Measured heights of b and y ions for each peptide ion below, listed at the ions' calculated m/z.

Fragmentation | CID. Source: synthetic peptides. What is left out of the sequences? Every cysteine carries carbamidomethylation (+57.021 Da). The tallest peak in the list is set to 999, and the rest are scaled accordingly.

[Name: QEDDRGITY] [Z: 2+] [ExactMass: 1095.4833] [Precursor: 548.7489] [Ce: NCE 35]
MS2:
1. 182.081	546 (y(1))
2. 258.108	32 (b(2))
3. 283.129	802 (y(2))
4. 305.171	2 (y(5)^2)
5. 322.635	3 (b(5)^2)
6. 351.146	7 (b(6)^2)
7. 362.685	2 (y(6)^2)
8. 373.135	15 (b(3))
9. 396.213	12 (y(3))
10. 407.688	18 (b(7)^2)
11. 420.198	10 (y(7)^2)
12. 453.234	19 (y(4))
13. 458.212	999 (b(8)^2)
14. 484.720	3 (y(8)^2)
15. 488.162	15 (b(4))
16. 609.336	57 (y(5))
17. 644.263	17 (b(5))
18. 701.285	3 (b(6))
19. 724.362	52 (y(6))
20. 814.369	279 (b(7))
21. 839.389	134 (y(7))
22. 915.417	473 (b(8))
23. 968.432	8 (y(8))

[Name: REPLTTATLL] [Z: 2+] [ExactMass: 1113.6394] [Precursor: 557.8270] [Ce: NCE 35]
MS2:
1. 245.186	93 (y(2))
2. 286.151	28 (b(2))
3. 299.171	1 (b(5)^2)
4. 346.234	42 (y(3))
5. 383.204	1 (b(3))
6. 385.214	4 (b(7)^2)
7. 417.271	27 (y(4))
8. 435.738	210 (b(8)^2)
9. 492.280	999 (b(9)^2)
10. 496.288	38 (b(4))
11. 518.318	42 (y(5))
12. 597.336	51 (b(5))
13. 619.366	21 (y(6))
14. 698.383	31 (b(6))
15. 732.450	1 (y(7))
16. 769.420	107 (b(7))
17. 829.503	28 (y(8))
18. 870.468	272 (b(8))
19. 983.552	58 (b(9))

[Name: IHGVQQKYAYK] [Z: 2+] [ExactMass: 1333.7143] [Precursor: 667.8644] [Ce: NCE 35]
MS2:
1. 251.150	309 (b(2))
2. 268.153	1 (b(5)^2)
3. 308.172	97 (b(3))
4. 310.176	83 (y(2))
5. 332.182	1 (b(6)^2)
6. 381.213	64 (y(3))
7. 396.230	4 (b(7)^2)
8. 400.719	2 (y(6)^2)
9. 407.240	76 (b(4))
10. 464.748	4 (y(7)^2)
11. 477.761	23 (b(8)^2)
12. 513.280	33 (b(9)^2)
13. 514.282	14 (y(8)^2)
14. 535.299	70 (b(5))
15. 542.793	204 (y(9)^2)
16. 544.277	117 (y(4))
17. 594.812	111 (b(10)^2)
18. 611.322	896 (y(10)^2)
19. 663.357	5 (b(6))
20. 672.372	16 (y(5))
21. 791.452	83 (b(7))
22. 800.430	68 (y(6))
23. 928.489	173 (y(7))
24. 954.516	46 (b(8))
25. 1025.553	167 (b(9))
26. 1027.557	72 (y(8))
27. 1084.579	999 (y(9))
28. 1188.616	123 (b(10))
29. 1221.637	5 (y(10))

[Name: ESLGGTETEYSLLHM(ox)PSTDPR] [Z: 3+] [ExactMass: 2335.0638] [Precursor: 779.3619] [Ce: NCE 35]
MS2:
1. 272.172	519 (y(2))
2. 288.143	1 (y(5)^2)
3. 330.166	5 (b(3))
4. 336.669	3 (y(6)^2)
5. 387.187	9 (b(4))
6. 387.199	9 (y(3))
7. 410.187	4 (y(7)^2)
8. 444.209	6 (b(5))
9. 478.716	35 (y(8)^2)
10. 488.246	7 (y(4))
11. 535.258	21 (y(9)^2)
12. 545.257	6 (b(6))
13. 575.278	12 (y(5))
14. 591.800	42 (y(10)^2)
15. 635.316	67 (y(11)^2)
16. 672.331	58 (y(6))
17. 674.299	16 (b(7))
18. 716.848	90 (y(12)^2)
19. 759.360	14 (b(14)^2)
20. 819.367	20 (y(7))
21. 831.893	302 (y(14)^2)
22. 832.877	33 (b(15)^2)
23. 881.404	5 (b(16)^2)
24. 896.415	329 (y(15)^2)
25. 904.389	29 (b(9))
26. 924.920	144 (b(17)^2)
27. 946.938	244 (y(16)^2)
28. 956.425	11 (y(8))
29. 975.443	378 (b(18)^2)
30. 975.449	378 (y(17)^2)
31. 1003.960	541 (y(18)^2)
32. 1032.957	999 (b(19)^2)
33. 1060.502	123 (y(19)^2)
34. 1067.453	16 (b(10))
35. 1069.510	10 (y(9))
36. 1081.483	8 (b(20)^2)
37. 1104.018	6 (y(20)^2)
38. 1154.485	7 (b(11))
39. 1182.594	2 (y(10))
40. 1267.569	3 (b(12))
41. 1269.626	3 (y(11))
42. 1380.653	13 (b(13))
43. 1432.689	1 (y(12))
44. 1517.712	7 (b(14))
45. 1561.732	1 (y(13))
46. 1664.747	9 (b(15))
47. 1848.832	5 (b(17))

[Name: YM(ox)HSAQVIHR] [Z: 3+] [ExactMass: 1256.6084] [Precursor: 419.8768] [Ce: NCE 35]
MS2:
1. 156.593	41 (y(2)^2)
2. 175.119	200 (y(1))
3. 213.135	135 (y(3)^2)
4. 262.669	97 (y(4)^2)
5. 268.102	20 (b(4)^2)
6. 303.621	58 (b(5)^2)
7. 311.106	203 (b(2))
8. 312.178	576 (y(2))
9. 326.698	124 (y(5)^2)
10. 362.217	65 (y(6)^2)
11. 367.650	211 (b(6)^2)
12. 405.733	196 (y(7)^2)
13. 425.262	386 (y(3))
14. 448.165	46 (b(3))
15. 474.262	999 (y(8)^2)
16. 524.330	484 (y(4))
17. 535.197	34 (b(4))
18. 542.256	188 (b(9)^2)
19. 547.780	193 (y(9)^2)
20. 606.234	103 (b(5))
21. 652.389	66 (y(5))
22. 723.426	25 (y(6))
23. 734.293	158 (b(6))
24. 810.458	21 (y(7))
25. 833.361	113 (b(7))
26. 946.445	18 (b(8))
27. 947.517	9 (y(8))

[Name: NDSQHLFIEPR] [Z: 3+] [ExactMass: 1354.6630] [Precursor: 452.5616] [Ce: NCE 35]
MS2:
1. 136.589	2 (y(2)^2)
2. 175.119	7 (y(1))
3. 201.111	6 (y(3)^2)
4. 230.077	145 (b(2))
5. 257.653	39 (y(4)^2)
6. 272.172	172 (y(2))
7. 291.617	3 (b(5)^2)
8. 317.109	15 (b(3))
9. 331.187	32 (y(5)^2)
10. 348.159	16 (b(6)^2)
11. 387.729	31 (y(6)^2)
12. 401.214	98 (y(3))
13. 421.693	66 (b(7)^2)
14. 456.259	12 (y(7)^2)
15. 478.235	25 (b(8)^2)
16. 514.298	175 (y(4))
17. 520.288	125 (y(8)^2)
18. 542.757	61 (b(9)^2)
19. 563.804	999 (y(9)^2)
20. 582.227	31 (b(5))
21. 591.283	5 (b(10)^2)
22. 621.317	256 (y(10)^2)
23. 661.367	82 (y(5))
24. 695.311	10 (b(6))
25. 774.451	10 (y(6))
26. 842.379	13 (b(7))
27. 911.510	4 (y(7))
28. 955.463	3 (b(8))
29. 1084.506	1 (b(9))

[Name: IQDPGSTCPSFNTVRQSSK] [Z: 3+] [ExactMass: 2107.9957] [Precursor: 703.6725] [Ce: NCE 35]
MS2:
1. 225.121	10 (y(4)^2)
2. 234.145	1 (y(2))
3. 242.150	37 (b(2))
4. 303.172	1 (y(5)^2)
5. 321.177	1 (y(3))
6. 357.177	74 (b(3))
7. 403.230	1 (y(7)^2)
8. 449.235	1 (y(4))
9. 454.230	2 (b(4))
10. 460.251	1 (y(8)^2)
11. 511.251	4 (b(5))
12. 577.302	2 (y(10)^2)
13. 598.283	8 (b(6))
14. 605.337	5 (y(5))
15. 625.828	8 (y(11)^2)
16. 756.367	22 (y(13)^2)
17. 799.883	17 (y(14)^2)
18. 805.453	4 (y(7))
19. 828.394	42 (y(15)^2)
20. 830.891	3 (b(15)^2)
21. 859.361	9 (b(8))
22. 876.920	893 (y(16)^2)
23. 894.920	4 (b(16)^2)
24. 919.496	3 (y(8))
25. 934.434	999 (y(17)^2)
26. 938.436	5 (b(17)^2)
27. 956.414	1 (b(9))
28. 981.952	4 (b(18)^2)
29. 1043.446	1 (b(10))
30. 1066.564	2 (y(9))
31. 1153.596	1 (y(10))
32. 1190.515	1 (b(11))
33. 1250.649	2 (y(11))
34. 1304.558	1 (b(12))
35. 1511.727	1 (y(13))